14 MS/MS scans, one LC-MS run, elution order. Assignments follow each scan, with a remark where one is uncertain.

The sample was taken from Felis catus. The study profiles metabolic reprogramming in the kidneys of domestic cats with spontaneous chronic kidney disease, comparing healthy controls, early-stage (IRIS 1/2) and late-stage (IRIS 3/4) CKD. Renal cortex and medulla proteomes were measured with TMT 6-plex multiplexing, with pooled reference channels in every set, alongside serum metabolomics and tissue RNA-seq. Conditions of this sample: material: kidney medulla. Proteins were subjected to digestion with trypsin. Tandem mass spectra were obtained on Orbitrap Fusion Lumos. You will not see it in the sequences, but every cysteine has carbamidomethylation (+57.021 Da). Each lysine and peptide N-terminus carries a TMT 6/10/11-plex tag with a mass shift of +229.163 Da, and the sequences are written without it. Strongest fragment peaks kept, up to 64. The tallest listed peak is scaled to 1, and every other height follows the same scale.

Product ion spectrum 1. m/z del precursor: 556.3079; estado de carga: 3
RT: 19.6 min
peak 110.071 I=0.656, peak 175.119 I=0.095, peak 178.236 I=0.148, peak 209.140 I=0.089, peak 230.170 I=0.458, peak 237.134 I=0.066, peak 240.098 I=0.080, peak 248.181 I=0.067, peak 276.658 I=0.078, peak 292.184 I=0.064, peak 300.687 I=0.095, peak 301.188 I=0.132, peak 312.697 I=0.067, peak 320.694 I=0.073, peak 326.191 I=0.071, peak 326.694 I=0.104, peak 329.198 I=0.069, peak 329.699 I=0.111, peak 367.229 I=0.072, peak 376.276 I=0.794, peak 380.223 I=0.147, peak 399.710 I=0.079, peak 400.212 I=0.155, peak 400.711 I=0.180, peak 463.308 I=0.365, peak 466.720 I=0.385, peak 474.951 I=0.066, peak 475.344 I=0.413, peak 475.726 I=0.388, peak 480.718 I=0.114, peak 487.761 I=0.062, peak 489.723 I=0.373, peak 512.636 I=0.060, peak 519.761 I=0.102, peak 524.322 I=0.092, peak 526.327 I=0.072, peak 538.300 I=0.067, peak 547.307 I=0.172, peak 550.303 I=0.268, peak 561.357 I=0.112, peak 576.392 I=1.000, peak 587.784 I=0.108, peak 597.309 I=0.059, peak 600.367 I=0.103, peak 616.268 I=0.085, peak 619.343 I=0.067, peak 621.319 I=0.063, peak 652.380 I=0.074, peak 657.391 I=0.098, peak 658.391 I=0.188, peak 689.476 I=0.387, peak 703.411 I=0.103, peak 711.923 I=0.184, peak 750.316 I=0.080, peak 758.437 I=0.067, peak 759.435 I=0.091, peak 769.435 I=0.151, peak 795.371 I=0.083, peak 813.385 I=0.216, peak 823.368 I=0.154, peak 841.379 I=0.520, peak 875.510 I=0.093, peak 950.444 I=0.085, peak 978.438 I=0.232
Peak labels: 230.170 tag ion, 376.276 y1, 463.308 y2, 550.303 precursor-H2O 3+, 576.392 y3, 689.476 y4, 950.444 a7, 978.438 b7
Putative IDs: {"MTEDGTNLLSK": "uncertain"}

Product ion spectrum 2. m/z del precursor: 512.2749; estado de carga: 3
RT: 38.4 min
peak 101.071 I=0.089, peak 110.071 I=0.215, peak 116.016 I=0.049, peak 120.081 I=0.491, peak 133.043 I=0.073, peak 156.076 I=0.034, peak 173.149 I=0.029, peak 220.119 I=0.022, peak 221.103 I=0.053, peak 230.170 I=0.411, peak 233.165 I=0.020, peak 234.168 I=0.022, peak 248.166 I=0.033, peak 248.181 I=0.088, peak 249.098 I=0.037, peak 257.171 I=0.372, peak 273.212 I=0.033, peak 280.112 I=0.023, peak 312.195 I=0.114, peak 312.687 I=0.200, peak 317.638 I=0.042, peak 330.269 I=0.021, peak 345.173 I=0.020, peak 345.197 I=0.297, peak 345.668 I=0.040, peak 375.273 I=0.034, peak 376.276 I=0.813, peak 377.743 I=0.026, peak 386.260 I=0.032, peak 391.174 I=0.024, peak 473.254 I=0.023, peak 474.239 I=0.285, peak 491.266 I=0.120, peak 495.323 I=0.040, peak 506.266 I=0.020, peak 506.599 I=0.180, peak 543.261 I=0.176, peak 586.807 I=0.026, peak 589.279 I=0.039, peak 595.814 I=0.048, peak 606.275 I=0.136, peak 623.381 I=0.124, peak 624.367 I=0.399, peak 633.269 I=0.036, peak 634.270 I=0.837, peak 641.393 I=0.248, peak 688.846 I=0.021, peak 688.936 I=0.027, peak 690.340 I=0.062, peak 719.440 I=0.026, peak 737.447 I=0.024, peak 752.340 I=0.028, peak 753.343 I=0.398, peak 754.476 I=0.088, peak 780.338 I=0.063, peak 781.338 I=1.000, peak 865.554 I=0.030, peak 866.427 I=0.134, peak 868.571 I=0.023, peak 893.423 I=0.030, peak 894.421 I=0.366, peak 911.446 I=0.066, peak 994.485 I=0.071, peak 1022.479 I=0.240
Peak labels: none made
Putative IDs: none found

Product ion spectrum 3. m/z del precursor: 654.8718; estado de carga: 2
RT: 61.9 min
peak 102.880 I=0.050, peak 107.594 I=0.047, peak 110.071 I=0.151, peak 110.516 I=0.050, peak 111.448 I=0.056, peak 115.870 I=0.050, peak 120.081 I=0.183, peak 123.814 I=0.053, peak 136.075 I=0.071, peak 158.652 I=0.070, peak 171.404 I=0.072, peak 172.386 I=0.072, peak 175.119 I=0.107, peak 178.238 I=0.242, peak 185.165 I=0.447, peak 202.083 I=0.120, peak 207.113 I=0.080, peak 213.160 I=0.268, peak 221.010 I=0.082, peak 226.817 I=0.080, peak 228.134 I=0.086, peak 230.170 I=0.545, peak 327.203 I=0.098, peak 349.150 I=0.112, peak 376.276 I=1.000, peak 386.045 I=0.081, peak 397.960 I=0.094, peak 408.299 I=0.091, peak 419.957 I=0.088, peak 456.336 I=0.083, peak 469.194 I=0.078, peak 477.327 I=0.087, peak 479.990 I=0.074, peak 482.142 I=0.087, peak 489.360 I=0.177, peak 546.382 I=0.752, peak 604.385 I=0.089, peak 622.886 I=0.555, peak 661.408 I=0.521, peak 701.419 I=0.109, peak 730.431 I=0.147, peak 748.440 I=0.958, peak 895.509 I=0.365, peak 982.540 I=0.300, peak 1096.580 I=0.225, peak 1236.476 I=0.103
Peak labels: none made
Putative IDs: unidentified

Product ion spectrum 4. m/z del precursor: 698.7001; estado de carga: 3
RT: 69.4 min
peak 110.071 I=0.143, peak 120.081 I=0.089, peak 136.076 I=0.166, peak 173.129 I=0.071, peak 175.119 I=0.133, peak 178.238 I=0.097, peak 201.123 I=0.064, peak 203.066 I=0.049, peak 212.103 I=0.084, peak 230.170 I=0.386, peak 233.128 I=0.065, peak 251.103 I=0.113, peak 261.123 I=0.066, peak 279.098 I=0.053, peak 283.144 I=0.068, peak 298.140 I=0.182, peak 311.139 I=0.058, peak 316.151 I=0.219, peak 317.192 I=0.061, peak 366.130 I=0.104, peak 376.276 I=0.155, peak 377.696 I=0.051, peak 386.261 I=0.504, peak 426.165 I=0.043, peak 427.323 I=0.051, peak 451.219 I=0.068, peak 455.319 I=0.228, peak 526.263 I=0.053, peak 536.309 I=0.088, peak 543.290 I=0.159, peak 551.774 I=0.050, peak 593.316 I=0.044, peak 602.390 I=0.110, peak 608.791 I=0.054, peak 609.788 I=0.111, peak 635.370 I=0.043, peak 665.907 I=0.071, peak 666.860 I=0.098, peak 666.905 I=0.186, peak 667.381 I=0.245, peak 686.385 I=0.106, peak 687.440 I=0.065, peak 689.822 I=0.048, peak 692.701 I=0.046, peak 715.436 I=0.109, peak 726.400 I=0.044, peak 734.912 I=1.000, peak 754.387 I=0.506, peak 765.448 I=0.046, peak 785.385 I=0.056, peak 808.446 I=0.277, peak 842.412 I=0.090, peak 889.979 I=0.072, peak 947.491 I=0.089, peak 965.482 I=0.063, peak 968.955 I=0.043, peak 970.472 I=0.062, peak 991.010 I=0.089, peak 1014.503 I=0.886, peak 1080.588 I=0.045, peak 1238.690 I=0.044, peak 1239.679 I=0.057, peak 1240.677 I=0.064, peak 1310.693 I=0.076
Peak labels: none made
Putative IDs: unknown

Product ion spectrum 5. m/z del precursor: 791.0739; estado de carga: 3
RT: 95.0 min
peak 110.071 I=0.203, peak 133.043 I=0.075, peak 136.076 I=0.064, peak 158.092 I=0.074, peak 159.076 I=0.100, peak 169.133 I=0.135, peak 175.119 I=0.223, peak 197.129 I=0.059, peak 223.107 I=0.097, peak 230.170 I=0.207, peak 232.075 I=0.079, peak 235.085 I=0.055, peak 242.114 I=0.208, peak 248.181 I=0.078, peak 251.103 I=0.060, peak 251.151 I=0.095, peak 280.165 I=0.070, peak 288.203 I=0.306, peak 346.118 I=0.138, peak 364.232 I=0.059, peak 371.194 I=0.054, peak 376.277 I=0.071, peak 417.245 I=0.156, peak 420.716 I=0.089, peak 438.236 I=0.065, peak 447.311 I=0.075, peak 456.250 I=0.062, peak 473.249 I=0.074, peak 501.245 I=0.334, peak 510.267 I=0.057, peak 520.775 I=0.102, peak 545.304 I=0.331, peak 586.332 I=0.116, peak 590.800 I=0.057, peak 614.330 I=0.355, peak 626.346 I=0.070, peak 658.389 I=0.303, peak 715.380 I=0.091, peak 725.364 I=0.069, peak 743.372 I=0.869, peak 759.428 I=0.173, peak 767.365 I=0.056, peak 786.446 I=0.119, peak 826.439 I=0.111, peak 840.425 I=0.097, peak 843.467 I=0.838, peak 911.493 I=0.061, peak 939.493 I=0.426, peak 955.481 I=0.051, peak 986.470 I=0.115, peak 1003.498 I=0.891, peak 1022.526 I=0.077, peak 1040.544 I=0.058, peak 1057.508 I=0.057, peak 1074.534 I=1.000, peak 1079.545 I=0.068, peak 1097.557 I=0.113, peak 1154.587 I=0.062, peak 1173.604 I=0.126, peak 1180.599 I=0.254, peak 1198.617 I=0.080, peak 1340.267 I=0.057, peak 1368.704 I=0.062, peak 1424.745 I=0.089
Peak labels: none made
Putative IDs: no peptide assigned

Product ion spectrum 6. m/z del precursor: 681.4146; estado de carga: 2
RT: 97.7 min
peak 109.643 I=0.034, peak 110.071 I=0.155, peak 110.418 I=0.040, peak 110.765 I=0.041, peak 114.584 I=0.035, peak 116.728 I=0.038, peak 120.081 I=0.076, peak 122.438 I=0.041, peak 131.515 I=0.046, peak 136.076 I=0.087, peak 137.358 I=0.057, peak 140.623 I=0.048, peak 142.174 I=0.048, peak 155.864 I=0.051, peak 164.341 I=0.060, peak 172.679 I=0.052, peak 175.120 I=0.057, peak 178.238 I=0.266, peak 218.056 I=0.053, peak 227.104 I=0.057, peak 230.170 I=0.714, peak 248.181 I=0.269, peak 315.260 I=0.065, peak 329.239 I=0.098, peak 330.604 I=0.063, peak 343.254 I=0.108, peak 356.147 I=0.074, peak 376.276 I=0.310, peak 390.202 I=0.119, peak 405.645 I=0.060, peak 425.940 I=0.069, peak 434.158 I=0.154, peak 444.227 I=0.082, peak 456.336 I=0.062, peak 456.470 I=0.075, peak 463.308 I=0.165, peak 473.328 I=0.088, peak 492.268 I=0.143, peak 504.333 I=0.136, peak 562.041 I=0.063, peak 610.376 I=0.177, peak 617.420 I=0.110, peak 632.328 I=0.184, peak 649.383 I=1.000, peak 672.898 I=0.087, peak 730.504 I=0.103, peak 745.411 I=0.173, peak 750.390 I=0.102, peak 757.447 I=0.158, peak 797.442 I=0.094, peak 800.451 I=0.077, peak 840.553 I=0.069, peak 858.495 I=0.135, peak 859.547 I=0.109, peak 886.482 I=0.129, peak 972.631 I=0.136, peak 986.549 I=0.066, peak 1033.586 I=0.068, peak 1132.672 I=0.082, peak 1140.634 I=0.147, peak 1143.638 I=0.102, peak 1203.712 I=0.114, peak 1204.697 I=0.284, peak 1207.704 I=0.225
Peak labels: 230.170 tag ion, 376.276 y1, 390.202 b1, 504.333 y2, 617.420 y3, 632.328 b3, 672.898 precursor-NH3 2+, 730.504 y4, 745.411 b4, 858.495 b5, 859.547 y5, 972.631 y6, 986.549 b6
Putative IDs: {"CLELLQK": "favoured", "ICELLQK": "outside chance"}

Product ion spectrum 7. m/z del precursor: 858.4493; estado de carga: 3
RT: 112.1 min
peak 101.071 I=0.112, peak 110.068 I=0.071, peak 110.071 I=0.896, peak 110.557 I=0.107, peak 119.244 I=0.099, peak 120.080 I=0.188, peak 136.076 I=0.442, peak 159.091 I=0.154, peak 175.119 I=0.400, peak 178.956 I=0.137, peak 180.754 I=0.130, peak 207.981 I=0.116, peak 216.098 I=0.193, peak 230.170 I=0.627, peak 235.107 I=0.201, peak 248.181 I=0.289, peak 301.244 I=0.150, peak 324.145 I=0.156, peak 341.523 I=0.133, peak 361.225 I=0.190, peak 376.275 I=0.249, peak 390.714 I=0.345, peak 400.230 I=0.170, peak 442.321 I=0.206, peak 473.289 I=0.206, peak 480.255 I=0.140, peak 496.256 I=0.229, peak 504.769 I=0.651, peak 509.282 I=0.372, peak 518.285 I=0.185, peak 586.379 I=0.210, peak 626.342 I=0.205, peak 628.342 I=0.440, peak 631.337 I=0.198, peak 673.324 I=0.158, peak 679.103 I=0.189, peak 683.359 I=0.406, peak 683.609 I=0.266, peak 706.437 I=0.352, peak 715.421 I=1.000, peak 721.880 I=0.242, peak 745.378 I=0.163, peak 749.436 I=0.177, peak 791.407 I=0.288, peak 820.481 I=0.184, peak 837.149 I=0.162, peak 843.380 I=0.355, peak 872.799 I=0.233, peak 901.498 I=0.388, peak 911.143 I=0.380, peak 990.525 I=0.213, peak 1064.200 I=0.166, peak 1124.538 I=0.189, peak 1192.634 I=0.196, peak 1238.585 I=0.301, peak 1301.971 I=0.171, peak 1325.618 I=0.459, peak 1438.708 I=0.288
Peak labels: none made
Putative IDs: none found

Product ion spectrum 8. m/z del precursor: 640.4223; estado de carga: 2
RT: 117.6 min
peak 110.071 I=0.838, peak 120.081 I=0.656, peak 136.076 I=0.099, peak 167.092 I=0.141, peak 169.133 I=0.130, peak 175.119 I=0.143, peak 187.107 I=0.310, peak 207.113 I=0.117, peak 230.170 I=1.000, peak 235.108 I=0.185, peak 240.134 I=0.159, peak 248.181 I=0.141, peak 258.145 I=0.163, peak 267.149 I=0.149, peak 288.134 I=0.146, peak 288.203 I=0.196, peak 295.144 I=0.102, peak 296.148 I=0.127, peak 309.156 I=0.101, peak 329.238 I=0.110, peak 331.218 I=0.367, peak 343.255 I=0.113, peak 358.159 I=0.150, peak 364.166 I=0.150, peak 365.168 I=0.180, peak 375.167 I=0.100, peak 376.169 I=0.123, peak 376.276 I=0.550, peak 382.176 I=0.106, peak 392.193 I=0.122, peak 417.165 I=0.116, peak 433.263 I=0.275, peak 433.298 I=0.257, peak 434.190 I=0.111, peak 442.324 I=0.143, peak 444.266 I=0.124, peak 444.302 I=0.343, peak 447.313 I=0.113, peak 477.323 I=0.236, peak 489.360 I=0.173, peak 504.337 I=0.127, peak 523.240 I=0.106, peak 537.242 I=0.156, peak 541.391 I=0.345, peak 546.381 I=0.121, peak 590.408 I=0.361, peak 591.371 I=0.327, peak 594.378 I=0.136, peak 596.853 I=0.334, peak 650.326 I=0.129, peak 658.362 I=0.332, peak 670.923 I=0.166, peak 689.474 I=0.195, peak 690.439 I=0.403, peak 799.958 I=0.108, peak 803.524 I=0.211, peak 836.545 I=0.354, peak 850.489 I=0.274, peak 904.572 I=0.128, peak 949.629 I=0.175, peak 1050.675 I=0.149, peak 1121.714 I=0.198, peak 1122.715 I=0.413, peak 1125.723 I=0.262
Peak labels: 120.081 immonium F, 230.170 tag ion, 331.218 b1, 376.276 y1, 444.302 b2, 477.323 y2, 590.408 y3, 591.371 b3, 689.474 y4, 690.439 b4, 803.524 b5, 836.545 y5, 904.572 b6, 949.629 y6
Putative IDs: {"TIFVLTK": "probable"}

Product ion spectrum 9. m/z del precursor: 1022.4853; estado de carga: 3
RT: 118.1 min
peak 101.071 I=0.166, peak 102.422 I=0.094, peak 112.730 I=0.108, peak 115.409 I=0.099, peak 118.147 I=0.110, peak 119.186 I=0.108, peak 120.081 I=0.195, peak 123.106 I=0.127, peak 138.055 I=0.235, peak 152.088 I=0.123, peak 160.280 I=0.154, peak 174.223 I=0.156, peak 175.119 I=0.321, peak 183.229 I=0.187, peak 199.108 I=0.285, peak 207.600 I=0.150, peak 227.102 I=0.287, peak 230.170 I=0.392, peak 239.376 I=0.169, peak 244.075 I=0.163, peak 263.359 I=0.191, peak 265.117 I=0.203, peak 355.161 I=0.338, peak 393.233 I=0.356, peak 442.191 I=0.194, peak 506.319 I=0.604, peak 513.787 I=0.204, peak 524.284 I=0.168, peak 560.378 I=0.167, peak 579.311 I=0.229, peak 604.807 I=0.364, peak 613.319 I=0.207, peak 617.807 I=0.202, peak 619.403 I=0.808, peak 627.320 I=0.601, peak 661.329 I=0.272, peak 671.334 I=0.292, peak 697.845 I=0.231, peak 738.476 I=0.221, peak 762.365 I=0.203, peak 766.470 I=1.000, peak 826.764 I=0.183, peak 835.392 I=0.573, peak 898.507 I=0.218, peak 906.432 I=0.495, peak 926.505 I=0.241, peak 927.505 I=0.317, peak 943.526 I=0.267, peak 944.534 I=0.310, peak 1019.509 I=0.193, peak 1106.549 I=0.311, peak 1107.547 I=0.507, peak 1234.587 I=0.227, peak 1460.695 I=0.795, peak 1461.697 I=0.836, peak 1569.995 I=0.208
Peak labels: none made
Putative IDs: none found

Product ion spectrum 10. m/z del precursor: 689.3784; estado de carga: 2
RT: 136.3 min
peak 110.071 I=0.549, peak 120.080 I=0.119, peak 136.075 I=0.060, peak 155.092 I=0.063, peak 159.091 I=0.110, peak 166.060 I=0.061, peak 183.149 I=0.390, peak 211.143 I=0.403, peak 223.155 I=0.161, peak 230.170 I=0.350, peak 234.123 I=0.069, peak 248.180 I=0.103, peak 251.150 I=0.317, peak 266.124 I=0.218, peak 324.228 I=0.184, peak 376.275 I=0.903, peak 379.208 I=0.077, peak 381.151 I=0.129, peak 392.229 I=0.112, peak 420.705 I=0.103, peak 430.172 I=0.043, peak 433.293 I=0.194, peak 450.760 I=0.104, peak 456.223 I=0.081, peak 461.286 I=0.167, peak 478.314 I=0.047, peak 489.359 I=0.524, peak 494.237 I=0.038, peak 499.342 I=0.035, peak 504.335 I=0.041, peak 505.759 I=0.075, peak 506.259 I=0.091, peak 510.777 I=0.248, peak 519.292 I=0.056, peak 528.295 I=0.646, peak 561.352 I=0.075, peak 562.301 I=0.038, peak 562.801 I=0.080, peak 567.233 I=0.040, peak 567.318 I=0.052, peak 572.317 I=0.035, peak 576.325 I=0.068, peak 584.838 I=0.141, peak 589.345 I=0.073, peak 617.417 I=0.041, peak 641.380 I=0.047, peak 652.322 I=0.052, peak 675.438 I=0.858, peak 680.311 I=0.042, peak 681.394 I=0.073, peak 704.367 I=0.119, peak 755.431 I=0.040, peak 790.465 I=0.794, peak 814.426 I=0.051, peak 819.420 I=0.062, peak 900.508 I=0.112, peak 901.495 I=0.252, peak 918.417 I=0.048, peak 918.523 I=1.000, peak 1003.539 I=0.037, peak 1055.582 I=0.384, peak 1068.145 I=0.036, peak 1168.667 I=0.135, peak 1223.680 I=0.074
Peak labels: none made
Putative IDs: not identified

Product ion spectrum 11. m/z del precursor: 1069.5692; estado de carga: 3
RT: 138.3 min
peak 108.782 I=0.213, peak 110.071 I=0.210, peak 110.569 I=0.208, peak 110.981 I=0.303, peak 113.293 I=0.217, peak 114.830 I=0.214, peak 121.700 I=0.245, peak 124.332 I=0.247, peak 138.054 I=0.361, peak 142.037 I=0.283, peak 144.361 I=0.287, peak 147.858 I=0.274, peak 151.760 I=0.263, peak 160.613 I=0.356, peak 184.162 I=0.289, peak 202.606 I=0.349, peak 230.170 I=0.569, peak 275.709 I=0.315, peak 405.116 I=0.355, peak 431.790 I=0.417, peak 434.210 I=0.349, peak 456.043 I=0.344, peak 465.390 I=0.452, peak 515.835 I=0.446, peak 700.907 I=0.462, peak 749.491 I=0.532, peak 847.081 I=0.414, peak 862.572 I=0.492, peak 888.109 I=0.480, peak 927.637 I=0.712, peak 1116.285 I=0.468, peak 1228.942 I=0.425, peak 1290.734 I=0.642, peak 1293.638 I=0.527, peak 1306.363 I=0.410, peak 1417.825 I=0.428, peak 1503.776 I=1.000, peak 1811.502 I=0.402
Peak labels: 110.071 immonium H, 230.170 tag ion, 1290.734 b7, 1503.776 y12
Putative IDs: {"ELFQAKDHYILQQGERALWCSR": "uncertain", "LVHLGLPAMEHQFPLGPVTSDTQGLYR selected as M+1": "outside chance"}

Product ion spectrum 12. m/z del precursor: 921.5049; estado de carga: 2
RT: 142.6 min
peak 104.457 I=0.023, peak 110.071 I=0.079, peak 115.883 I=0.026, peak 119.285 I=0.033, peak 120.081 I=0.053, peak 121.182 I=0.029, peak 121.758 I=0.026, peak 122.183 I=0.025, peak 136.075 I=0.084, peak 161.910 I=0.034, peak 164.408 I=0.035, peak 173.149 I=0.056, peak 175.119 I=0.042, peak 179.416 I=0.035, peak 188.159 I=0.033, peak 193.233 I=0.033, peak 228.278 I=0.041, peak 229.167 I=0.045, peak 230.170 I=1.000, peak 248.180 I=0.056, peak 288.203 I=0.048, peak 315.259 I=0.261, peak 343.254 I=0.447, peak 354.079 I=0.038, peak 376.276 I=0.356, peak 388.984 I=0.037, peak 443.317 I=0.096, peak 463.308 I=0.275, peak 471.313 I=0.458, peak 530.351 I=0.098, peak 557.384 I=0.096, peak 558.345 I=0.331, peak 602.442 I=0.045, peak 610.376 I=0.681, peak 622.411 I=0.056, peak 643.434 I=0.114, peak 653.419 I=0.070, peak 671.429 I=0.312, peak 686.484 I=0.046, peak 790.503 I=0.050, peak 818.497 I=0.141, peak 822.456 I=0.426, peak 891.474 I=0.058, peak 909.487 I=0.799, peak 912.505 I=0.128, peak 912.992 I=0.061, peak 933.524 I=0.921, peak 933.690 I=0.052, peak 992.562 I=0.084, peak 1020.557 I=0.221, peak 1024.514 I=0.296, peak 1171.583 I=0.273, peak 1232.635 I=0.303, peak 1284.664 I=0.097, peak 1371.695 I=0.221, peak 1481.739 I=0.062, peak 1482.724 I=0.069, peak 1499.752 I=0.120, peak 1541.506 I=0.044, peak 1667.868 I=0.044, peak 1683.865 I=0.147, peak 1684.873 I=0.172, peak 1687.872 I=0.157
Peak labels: none made
Putative IDs: no confident match

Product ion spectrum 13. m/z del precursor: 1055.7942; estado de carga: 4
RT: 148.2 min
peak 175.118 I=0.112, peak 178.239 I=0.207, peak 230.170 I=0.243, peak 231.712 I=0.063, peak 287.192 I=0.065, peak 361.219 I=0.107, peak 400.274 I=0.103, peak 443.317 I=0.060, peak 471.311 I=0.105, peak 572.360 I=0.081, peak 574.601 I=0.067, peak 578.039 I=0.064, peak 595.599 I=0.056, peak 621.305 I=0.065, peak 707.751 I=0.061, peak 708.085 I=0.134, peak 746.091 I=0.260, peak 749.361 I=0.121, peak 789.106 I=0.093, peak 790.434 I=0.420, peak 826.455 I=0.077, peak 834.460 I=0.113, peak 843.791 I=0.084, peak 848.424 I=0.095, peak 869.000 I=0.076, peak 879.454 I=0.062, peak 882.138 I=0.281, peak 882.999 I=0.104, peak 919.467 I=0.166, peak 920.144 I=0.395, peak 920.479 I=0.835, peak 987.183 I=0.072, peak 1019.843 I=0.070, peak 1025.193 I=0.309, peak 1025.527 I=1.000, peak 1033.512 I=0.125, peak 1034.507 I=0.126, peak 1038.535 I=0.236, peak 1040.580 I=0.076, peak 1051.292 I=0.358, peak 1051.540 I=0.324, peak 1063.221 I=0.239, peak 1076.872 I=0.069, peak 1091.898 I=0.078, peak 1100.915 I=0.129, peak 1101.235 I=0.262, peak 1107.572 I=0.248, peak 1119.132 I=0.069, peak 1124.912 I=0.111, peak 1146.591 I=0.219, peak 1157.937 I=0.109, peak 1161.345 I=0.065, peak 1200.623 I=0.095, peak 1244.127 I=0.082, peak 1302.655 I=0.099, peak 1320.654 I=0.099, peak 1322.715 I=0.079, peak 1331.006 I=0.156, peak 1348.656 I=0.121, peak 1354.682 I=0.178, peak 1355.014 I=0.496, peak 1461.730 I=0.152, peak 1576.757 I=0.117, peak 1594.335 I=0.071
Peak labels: none made
Putative IDs: not identified

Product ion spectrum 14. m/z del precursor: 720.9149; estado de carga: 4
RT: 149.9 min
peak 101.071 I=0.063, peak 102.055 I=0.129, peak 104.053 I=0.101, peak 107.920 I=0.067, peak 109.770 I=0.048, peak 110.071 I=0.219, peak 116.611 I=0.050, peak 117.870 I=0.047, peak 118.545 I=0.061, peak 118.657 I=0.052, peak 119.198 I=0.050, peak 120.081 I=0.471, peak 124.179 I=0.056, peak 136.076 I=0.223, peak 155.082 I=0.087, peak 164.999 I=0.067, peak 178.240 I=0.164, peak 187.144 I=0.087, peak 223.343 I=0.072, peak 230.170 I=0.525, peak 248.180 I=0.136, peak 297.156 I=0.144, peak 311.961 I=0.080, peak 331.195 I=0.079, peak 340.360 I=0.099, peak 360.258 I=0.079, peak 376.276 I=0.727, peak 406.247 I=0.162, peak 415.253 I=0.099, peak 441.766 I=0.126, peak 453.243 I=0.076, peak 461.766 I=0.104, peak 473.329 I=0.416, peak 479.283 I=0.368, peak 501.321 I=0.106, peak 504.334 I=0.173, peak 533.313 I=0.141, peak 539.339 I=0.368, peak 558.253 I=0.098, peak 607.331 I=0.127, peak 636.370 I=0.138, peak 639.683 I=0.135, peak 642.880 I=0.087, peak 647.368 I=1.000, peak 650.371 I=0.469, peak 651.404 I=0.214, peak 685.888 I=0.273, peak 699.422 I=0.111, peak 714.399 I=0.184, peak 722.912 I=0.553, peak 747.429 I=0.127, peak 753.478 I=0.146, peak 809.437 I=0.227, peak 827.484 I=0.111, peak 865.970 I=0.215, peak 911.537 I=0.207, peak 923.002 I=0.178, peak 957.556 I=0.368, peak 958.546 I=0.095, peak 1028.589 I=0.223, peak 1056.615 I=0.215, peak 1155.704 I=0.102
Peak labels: none made
Putative IDs: no peptide assigned